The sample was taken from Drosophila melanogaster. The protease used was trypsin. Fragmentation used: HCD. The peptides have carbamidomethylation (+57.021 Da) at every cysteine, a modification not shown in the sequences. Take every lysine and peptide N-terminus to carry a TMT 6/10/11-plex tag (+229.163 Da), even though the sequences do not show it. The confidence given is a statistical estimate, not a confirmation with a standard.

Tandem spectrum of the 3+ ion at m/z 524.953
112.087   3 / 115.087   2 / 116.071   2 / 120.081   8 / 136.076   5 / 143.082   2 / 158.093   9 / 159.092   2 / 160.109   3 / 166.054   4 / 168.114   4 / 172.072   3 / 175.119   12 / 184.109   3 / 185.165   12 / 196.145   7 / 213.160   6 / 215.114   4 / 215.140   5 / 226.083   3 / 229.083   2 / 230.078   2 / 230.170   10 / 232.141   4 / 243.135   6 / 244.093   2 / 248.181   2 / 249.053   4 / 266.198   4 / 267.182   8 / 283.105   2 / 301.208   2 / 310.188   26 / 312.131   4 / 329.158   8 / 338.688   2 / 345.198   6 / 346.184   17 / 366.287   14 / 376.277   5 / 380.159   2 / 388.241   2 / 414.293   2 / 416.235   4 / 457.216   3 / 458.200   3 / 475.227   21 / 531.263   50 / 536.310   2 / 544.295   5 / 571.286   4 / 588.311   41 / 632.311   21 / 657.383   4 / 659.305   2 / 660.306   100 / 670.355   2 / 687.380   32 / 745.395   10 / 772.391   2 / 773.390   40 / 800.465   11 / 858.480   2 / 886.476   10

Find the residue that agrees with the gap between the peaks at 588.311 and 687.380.
A difference of 99.069 is observed; it matches valine (V), residue mass 99.068.

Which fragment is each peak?
y1 175.119; y2 232.141; y3 346.184; y4 475.227; y5 588.311; y6 687.380; y7 800.465; b1 345.198; b2 416.235; b3 531.263; b4 660.306; b5 773.390; b6 886.476; y1-NH3 158.093; y2-NH3 215.114; y3-NH3 329.158; y4-H2O 457.216; y4-NH3 458.200; y5-NH3 571.286; y6-NH3 670.355; a2 388.241; a4 632.311; a5 745.395; a6 858.480; internal NG 172.072; internal LV-CO 185.165; internal LV 213.160; internal EI-CO 215.140; internal EN-H2O 226.083; internal EI 243.135; internal EN 244.093; immonium R-NH3 112.087; tag ion 230.170

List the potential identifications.
DADEILVLENGR
Est. probability: 99%
Alternatives: none